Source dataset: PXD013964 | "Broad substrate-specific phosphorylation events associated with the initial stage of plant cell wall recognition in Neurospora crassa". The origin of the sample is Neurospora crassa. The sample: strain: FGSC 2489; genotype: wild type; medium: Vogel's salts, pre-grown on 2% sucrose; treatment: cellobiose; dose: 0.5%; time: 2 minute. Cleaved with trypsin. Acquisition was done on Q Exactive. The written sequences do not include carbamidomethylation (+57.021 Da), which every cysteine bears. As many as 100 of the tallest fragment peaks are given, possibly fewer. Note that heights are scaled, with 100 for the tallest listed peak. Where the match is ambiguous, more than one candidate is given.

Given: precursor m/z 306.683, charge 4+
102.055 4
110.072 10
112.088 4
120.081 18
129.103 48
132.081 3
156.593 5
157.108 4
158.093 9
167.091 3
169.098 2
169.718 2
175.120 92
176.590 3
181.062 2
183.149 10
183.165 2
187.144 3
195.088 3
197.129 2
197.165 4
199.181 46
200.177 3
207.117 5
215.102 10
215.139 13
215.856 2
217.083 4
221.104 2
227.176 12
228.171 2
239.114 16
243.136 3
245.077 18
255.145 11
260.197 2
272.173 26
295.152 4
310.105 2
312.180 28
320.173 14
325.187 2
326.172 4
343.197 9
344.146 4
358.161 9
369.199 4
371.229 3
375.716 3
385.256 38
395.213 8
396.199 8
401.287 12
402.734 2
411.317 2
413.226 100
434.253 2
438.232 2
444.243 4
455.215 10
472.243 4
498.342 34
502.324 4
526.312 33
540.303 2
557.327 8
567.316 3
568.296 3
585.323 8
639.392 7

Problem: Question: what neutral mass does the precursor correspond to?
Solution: Multiplying (m/z − 1.00728) by 4 gives a neutral mass of 1222.703 Da.

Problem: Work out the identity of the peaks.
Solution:
m/z 102.055: imm(E)
m/z 110.072: imm(H)
m/z 112.088: imm(R-NH3)
m/z 156.593: y2(2+)
m/z 157.108: y1-H2O
m/z 158.093: y1-NH3
m/z 175.120: y1
m/z 187.144: int(IT-CO)
m/z 197.129: int(IT-H2O)
m/z 199.181: int(LI-CO)
m/z 200.177: int(KV-CO)
m/z 207.117: y3(2+)
m/z 215.102: int(VD)
m/z 215.139: int(IT)
m/z 217.083: int(DE-CO)
m/z 221.104: int(TH-H2O)
m/z 227.176: int(LI)
m/z 228.171: int(KV)
m/z 239.114: int(TH)
m/z 243.136: int(EL)
m/z 245.077: int(DE)
m/z 255.145: y4-NH3(2+)
m/z 295.152: y2-NH3
m/z 312.180: y2
m/z 343.197: int(KVD)
m/z 344.146: int(VDE)
m/z 358.161: int(DEL)
m/z 375.716: y6-H2O(2+)
m/z 395.213: y3-H2O
m/z 396.199: y3-NH3
m/z 413.226: y3
m/z 472.243: int(KVDE)
m/z 526.312: y4
m/z 557.327: a5
m/z 567.316: b5-H2O
m/z 568.296: b5-NH3
m/z 585.323: b5
m/z 639.392: y5

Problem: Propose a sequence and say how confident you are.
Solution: IKVDELITHR (prob. 99%)

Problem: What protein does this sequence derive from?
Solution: S-(hydroxymethyl)glutathione dehydrogenase (NCU06652, Q1K6M8), residues 345 to 354.

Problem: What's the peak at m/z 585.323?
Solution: The identity of the m/z 585.323 peak is b5: the first 5 residues (IKVDE), charge 1+.

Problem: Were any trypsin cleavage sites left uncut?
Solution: 1, on the C-terminal side of K2.

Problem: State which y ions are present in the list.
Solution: y1, y2, y3, y4 and y5.